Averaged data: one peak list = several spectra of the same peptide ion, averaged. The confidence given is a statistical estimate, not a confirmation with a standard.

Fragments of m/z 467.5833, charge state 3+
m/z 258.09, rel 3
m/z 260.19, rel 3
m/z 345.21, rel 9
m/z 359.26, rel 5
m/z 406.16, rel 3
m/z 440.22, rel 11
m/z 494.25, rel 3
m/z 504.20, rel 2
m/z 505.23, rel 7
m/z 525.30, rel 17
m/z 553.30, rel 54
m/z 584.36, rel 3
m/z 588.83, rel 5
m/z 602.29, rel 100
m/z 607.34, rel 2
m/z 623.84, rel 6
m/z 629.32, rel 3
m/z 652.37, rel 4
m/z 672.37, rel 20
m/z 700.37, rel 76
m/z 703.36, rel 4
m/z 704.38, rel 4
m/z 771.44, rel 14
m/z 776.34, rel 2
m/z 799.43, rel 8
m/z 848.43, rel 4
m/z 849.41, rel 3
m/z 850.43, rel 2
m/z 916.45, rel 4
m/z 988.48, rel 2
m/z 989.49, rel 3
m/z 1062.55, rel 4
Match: GREPLFVPC[Carbamidomethyl]TPK (secure, 99%)
Theoretical neutral mass: 1399.7282 Da; Matched intensity: 83%; Residues the ladder does not order: G1-P4, T10-K12
Peak annotations: 258.09 int PC[Carbamidomethyl]; 345.21 y3; 440.22 b4; 505.23 y4; 525.30 a5; 553.30 b5; 602.29 y5; 672.37 a6; 700.37 b6; 771.44 a7; 799.43 b7; 848.43 y7

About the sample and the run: The sample material stems from Zea mays. The peptide ions were fragmented by CID.